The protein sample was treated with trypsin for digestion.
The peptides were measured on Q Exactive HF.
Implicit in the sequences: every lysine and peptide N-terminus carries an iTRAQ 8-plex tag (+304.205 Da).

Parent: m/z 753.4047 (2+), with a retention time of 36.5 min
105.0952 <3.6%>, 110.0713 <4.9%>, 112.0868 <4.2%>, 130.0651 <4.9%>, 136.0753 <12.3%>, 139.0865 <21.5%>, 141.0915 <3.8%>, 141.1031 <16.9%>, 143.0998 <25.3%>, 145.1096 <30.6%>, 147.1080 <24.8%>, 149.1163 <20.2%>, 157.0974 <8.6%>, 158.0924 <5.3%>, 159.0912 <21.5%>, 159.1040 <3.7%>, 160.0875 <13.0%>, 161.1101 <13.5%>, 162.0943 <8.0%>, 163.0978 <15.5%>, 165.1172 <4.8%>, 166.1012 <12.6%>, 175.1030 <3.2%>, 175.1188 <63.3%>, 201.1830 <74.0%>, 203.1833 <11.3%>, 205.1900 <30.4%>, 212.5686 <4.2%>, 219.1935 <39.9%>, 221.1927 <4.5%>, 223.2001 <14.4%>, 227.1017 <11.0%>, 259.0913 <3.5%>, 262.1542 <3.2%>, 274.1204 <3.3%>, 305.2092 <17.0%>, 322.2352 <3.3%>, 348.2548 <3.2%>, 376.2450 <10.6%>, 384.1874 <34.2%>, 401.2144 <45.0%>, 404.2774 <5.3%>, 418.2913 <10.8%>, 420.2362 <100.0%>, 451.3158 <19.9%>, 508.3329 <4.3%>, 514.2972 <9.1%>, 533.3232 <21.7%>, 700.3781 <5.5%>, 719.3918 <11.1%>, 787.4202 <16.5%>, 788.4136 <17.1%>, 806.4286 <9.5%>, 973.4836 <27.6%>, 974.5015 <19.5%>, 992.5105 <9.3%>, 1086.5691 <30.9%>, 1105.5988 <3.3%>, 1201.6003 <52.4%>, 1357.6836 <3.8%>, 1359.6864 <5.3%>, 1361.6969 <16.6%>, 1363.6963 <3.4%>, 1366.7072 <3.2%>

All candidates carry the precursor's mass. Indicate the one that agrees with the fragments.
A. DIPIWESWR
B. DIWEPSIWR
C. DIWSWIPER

C, peptide DIWSWIPER. The b and y ion matches total 5 for A, 7 for B and 13 for C.

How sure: 0.99
Matched peaks:
175.12,y1
401.21,y3
514.30,y4
700.38,y5
787.42,y6
973.48,y7
1086.57,y8
420.24,b1
533.32,b2
719.39,b3
806.43,b4
992.51,b5
1105.60,b6
158.09,y1-17
384.19,y3-17
788.41,b4-18
974.50,b5-18
227.10,int PE
274.12,int WS
112.09,immonium R-17
159.09,immonium W
305.21,intact tag